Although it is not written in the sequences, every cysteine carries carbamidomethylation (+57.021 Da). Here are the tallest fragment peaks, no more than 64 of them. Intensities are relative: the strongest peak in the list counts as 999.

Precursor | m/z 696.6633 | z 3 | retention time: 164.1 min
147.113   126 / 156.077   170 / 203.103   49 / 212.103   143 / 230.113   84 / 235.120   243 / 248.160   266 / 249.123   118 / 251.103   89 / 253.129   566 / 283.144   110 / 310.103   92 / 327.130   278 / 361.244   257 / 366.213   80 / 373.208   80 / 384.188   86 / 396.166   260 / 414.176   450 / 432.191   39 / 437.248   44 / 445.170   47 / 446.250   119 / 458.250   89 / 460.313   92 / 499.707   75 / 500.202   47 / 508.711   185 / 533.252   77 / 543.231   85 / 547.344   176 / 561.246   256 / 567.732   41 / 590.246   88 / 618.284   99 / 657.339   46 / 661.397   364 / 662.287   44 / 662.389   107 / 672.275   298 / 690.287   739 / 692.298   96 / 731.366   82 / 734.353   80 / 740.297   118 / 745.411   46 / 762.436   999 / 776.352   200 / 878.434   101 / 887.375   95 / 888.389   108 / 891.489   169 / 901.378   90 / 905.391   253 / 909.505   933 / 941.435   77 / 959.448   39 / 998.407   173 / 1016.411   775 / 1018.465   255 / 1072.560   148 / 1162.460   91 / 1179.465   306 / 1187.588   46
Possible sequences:
#1 EFHFEPNDYFTNSVLTK, 99%
Formula: C97H134N22O30
Error: +2.1 ppm
Backbone bonds with an ion: 13 of 16
From protein: Nucleosome assembly protein 1-like 4 (NAP1L4, Q99733)
Protein positions: 207-223
Neutral mass: 2086.968 Da
What each peak is: 147.113 y_1; 212.103 internal PN; 248.160 y_2; 249.123 a_2; 327.130 internal PND; 361.244 y_3; 373.208 y_7-NH3++; 396.166 b_3-H2O; 414.176 b_3; 446.250 y_8-H2O++; 460.313 y_4; 499.707 b_8-H2O++; 500.202 b_8-NH3++; 508.711 b_8++; 533.252 a_4; 543.231 b_4-H2O; 547.344 y_5; 561.246 b_4; 590.246 b_9++; 661.397 y_6; 672.275 b_5-H2O; 690.287 b_5; 745.411 y_7-NH3; 762.436 y_7; 891.489 y_8-H2O; 901.378 b_7; 909.505 y_8; 998.407 b_8-H2O; 1016.411 b_8; 1072.560 y_9; 1162.460 b_9-NH3; 1179.465 b_9; 1187.588 y_10

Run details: Species sampled: Homo sapiens. Recorded for this sample: material: peripheral blood mononuclear cell nuclear extract; treatment: none (nuclear proteome); extract: nuclear extract, FASP digest; method: label-free, SAX fractionation; fraction: SAX pH 3. Precursor fragmentation: HCD.